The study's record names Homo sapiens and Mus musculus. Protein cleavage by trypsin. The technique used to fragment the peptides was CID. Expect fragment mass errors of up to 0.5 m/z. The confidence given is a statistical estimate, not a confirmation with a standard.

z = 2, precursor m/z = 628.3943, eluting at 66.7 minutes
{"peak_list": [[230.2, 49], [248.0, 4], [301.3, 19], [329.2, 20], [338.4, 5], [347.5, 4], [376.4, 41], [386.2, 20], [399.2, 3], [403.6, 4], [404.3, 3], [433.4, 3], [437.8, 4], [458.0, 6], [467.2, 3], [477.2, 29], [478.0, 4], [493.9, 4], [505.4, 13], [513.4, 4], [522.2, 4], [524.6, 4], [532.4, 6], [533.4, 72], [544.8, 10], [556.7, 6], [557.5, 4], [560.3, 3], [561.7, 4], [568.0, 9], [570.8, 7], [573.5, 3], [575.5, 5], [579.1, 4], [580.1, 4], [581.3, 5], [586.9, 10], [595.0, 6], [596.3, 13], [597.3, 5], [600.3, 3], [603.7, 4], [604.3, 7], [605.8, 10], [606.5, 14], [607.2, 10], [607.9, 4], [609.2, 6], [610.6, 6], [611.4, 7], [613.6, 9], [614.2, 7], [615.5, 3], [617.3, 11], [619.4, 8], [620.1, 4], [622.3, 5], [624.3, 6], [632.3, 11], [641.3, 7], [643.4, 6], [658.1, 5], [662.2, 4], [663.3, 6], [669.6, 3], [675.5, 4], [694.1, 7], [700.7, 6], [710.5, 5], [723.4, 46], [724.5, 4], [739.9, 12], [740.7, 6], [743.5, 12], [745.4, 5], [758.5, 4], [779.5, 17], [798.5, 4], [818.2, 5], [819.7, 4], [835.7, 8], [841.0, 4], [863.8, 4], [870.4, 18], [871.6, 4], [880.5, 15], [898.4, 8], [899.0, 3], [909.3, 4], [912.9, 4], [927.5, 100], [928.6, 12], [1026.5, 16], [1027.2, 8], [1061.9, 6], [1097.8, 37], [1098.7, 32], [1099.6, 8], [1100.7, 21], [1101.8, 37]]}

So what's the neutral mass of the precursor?
The expression (m/z − 1.00728) × 2 evaluates to 1254.774 Da.

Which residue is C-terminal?
Lysine (K)

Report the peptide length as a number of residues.
Its length is 7 residues.

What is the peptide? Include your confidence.
[+229.1629]-VGFVFTK[+229.1629]
Probability: 0.99

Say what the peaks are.
y1 at 376.4 | y2 at 477.2 | y3 at 624.3 | y4 at 723.4 | y5 at 870.4 | y6 at 927.5 | b1 at 329.2 | b2 at 386.2 | b3 at 533.4 | b4 at 632.3 | b5 at 779.5 | b6 at 880.5 | y3-18 at 606.5 | a1 at 301.3 | a3 at 505.4 | precursor-18^2 at 619.4 | y4 13C at 724.5 | y6 13C at 928.6

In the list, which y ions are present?
y1, y2, y3, y4, y5 and y6.

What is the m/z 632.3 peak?
m/z 632.3: b4, the first 4 residues (VGFV), charge 1+.